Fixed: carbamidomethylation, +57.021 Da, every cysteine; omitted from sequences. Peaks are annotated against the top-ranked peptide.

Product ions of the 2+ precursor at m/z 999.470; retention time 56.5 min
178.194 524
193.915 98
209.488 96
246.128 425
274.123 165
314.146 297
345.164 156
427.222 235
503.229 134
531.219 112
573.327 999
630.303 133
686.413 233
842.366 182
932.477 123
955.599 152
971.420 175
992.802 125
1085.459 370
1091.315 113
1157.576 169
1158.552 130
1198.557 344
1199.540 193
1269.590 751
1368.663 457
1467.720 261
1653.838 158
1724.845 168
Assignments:
842.366 → y7+
971.420 → y8+
1085.459 → y9+
1198.557 → y10+
1269.590 → y11+
1368.663 → y12+
1467.720 → y13+
1724.845 → y16+
274.123 → b2+
345.164 → b3+
531.219 → b5+
630.303 → b6+
246.128 → a2+
503.229 → a5+
Best candidate: CIAGEVVALNEAESNHER, almost certain
PTMs: only the fixed ones
Monoisotopic mass: 1996.9273 Da
Intensity explained: 51%
Bonds covered: 9 of 17
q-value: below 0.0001
Measured neutral mass: 1996.925 Da

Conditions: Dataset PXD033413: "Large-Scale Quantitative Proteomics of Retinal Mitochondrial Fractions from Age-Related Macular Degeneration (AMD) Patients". Derived from Homo sapiens. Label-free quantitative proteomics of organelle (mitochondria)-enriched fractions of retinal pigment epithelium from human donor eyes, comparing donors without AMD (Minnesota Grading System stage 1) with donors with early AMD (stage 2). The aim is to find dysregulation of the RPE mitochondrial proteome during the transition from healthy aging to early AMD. Proteins were proteolysed with trypsin. Acquisition was done on Orbitrap Fusion Lumos.